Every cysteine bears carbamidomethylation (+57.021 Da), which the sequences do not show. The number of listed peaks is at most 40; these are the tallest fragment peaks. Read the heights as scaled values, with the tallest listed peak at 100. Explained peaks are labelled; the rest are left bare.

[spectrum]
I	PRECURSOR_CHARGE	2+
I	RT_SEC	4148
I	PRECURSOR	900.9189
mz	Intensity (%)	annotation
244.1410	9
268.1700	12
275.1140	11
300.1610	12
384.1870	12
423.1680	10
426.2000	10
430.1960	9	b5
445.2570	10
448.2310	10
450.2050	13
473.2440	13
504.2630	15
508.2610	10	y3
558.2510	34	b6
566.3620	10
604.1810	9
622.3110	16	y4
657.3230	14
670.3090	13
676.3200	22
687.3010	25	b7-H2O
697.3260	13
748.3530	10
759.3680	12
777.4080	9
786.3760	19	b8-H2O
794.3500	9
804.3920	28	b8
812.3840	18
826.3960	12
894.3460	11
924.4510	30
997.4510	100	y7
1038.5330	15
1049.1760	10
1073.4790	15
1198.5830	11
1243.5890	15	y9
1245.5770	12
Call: SAGDVQFVPDYNWFR - fairly confident
Mods: none
Calculated monoisotopic mass: 1799.8267 Da
Error: -1.9 ppm
Backbone bonds with an ion: 5 of 14
Measured neutral mass: 1799.823 Da
Cleavage: one end was not made by the enzyme

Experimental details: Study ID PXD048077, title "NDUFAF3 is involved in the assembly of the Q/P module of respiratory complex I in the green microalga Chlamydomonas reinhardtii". Species sampled: Chlamydomonas reinhardtii. Protein digestion was performed with trypsin. Measured on Q Exactive.